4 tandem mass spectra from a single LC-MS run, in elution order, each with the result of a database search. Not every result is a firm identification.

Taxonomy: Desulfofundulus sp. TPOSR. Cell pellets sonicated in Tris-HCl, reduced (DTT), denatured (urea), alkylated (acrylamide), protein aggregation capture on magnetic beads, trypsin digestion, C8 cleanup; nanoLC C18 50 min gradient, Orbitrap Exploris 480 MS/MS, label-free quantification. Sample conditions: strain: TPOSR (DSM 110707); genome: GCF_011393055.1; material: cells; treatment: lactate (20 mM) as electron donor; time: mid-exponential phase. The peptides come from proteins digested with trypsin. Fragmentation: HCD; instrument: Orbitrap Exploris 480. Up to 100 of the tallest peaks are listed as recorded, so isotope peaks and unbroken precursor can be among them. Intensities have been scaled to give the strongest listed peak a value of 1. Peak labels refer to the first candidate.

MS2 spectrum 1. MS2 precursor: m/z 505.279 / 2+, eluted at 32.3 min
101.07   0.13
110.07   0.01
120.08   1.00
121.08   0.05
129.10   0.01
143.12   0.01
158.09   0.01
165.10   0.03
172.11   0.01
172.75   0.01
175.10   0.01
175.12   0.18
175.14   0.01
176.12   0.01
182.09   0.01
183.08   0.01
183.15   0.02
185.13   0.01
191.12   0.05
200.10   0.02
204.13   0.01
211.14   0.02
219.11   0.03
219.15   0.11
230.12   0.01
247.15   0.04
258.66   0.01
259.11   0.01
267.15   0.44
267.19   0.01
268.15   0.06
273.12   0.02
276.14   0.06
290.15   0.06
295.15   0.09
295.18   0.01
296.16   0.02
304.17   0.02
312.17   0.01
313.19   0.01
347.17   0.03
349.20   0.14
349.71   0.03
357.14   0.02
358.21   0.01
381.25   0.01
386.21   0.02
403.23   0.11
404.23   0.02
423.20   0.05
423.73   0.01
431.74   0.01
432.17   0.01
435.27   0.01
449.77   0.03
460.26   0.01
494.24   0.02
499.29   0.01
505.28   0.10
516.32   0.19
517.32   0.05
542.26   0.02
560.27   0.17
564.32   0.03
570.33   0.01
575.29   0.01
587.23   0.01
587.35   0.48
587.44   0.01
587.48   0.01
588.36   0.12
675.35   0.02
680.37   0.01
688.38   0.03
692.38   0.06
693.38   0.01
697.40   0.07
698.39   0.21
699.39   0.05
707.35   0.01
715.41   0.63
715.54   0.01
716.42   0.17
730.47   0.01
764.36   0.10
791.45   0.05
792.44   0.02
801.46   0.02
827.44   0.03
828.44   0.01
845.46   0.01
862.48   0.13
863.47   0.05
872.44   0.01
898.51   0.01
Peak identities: 175.12 = y1 | 290.15 = y2 | 403.23 = y3 | 516.32 = y4 | 258.66 = y4^2+ | 587.35 = y5 | 715.41 = y6 | 358.21 = y6^2+ | 862.48 = y7 | 431.74 = y7^2+ | 295.15 = b2 | 423.20 = b3 | 494.24 = b4 | 158.09 = y1-NH3 | 273.12 = y2-NH3 | 386.21 = y3-NH3 | 499.29 = y4-NH3 | 570.33 = y5-NH3 | 697.40 = y6-H2O | 698.39 = y6-NH3 | 349.20 = y6-H2O^2+ | 845.46 = y7-NH3 | 267.15 = a2 | 505.28 = prec^2+ | 172.11 = int(QA-CO) | 185.13 = int(AL) | 200.10 = int(QA) | 276.14 = int(FQ) | 313.19 = int(QAL) | 347.17 = int(FQA) | 460.26 = int(FQAL) | 101.07 = immonium Q | 120.08 = immonium F | 121.08 = immonium F 13C | 176.12 = y1 13C | 268.15 = a2 13C | 349.71 = y6-H2O^2+ 13C | 404.23 = y3 13C | 517.32 = y4 13C | 588.36 = y5 13C | 699.39 = y6-NH3 13C | 716.42 = y6 13C
Proposed peptides:
1. FFQALLDR - 99%
Molecular formula: C48H72N12O12; Monoisotopic mass: 1008.5393 Da; Bonds covered: 7 of 7; Neutral mass: 1008.543 Da; Order not shown by the fragments: none

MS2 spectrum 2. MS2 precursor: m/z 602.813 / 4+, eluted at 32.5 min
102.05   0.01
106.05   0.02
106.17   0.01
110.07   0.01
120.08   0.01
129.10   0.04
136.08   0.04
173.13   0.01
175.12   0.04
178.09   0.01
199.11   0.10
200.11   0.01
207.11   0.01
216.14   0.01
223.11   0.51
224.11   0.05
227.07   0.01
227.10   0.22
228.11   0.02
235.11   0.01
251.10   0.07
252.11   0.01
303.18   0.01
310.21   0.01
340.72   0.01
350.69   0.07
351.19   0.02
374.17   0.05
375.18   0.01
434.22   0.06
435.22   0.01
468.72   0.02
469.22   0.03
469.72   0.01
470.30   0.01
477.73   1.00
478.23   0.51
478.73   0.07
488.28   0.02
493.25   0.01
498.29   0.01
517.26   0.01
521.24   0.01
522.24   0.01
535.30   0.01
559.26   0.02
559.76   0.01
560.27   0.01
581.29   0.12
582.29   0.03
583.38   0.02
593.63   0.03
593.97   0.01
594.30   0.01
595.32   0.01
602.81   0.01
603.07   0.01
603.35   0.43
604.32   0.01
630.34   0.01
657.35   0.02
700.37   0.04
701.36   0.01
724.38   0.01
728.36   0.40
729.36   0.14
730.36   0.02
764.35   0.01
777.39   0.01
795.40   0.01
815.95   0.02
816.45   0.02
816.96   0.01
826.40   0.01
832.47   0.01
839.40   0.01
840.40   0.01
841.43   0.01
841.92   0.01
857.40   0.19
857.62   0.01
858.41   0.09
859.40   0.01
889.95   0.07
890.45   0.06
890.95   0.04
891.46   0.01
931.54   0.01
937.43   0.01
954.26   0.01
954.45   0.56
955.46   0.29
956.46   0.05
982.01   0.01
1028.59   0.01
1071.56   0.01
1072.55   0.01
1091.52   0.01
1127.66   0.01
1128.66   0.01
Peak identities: 175.12 = y1 | 303.18 = y2 | 434.22 = y3 | 581.29 = y4 | 728.36 = y5 | 857.40 = y6 | 954.45 = y7 | 477.73 = y7^2+ | 839.40 = y6-H2O | 937.43 = y7-NH3 | 468.72 = y7-H2O^2+ | 199.11 = int(PE-CO) | 207.11 = int(SF-CO) | 227.10 = int(PE) | 235.11 = int(SF) | 374.17 = int(FPE) | 521.24 = int(FPEF) | 102.05 = immonium E | 110.07 = immonium H | 120.08 = immonium F | 200.11 = int(PE-CO) 13C | 228.11 = int(PE) 13C | 375.18 = int(FPE) 13C | 435.22 = y3 13C | 469.22 = y7-H2O^2+ 13C | 478.23 = y7^2+ 13C | 478.73 = y7^2+ 13C2 | 522.24 = int(FPEF) 13C | 582.29 = y4 13C | 729.36 = y5 13C | 730.36 = y5 13C2 | 840.40 = y6-H2O 13C | 858.41 = y6 13C | 859.40 = y6 13C2 | 955.46 = y7 13C | 956.46 = y7 13C2
Proposed peptides:
1. GSAVHPRVWDLSFPEFFMQR via the M+2 peak - 90%
Molecular formula: C112H160N30O28S; Monoisotopic mass: 2405.1739 Da; Bonds covered: 7 of 19; Neutral mass: 2407.223 Da (M+2 peak); Order not shown by the fragments: G1-F13

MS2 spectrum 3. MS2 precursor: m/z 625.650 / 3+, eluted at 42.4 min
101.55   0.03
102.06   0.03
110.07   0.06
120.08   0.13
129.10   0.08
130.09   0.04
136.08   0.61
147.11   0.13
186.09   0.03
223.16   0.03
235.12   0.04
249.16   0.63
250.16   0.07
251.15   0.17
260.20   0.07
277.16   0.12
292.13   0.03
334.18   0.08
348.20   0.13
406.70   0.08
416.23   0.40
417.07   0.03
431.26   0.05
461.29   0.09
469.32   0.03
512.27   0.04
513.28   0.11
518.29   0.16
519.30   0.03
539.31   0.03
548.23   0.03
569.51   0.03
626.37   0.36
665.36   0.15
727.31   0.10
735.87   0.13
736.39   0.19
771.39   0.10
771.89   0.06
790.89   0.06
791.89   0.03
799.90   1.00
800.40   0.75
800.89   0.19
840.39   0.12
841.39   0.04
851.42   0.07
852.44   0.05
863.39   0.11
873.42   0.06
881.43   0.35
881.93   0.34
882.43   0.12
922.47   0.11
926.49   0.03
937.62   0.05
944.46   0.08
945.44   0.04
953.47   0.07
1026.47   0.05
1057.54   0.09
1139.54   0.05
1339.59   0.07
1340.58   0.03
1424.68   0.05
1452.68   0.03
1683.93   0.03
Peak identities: 147.11 = y1 | 260.20 = y2 | 431.26 = y4 | 518.29 = y5 | 665.36 = y6 | 851.42 = y8 | 922.47 = y9 | 735.87 = y14^2+ | 771.39 = y15^2+ | 799.90 = y16^2+ | 881.43 = y17^2+ | 277.16 = b2 | 334.18 = b3 | 727.31 = b7 | 840.39 = b8 | 953.47 = b9 | 1139.54 = b11 | 129.10 = y1-H2O | 130.09 = y1-NH3 | 790.89 = y16-H2O^2+ | 249.16 = a2 | 186.09 = int(GQ) | 120.08 = immonium F | 136.08 = immonium Y | 250.16 = a2 13C | 519.30 = y5 13C | 771.89 = y15^2+ 13C | 800.40 = y16^2+ 13C | 881.93 = y17^2+ 13C | 882.43 = y17^2+ 13C2
Proposed peptides:
1. LYGAGQDLLADAFSGNIK and a sodium ion in place of a proton (+21.982 Da), position not fixed by the fragments - 90%
Neutral mass: 1873.928 Da

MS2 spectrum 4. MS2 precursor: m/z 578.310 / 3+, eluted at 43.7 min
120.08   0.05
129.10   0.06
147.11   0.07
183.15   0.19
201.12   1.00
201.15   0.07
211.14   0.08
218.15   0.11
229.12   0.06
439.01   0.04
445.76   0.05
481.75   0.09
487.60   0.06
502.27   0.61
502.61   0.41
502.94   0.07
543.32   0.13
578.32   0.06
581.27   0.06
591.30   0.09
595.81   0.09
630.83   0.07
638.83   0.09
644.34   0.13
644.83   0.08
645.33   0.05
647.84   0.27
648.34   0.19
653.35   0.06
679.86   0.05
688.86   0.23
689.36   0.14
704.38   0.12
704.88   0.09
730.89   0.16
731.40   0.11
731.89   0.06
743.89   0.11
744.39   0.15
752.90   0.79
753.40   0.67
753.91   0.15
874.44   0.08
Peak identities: 147.11 = y1 | 218.15 = y2 | 543.32 = y5 | 591.30 = y11^2+ | 647.84 = y12^2+ | 704.38 = y13^2+ | 752.90 = y14^2+ | 502.27 = y14^3+ | 229.12 = b2 | 129.10 = y1-H2O | 638.83 = y12-H2O^2+ | 743.89 = y14-H2O^2+ | 744.39 = y14-NH3^2+ | 201.12 = a2 | 183.15 = int(IP-CO) | 211.14 = int(IP) | 502.61 = y14^3+ 13C | 502.94 = y14^3+ 13C2 | 648.34 = y12^2+ 13C | 704.88 = y13^2+ 13C | 753.40 = y14^2+ 13C | 753.91 = y14^2+ 13C2
Proposed peptides:
1. DIPILITAVTDPVEAK, carrying a calcium ion in place of two protons (+37.947 Da) at an undetermined site - 40%
Neutral mass: 1731.908 Da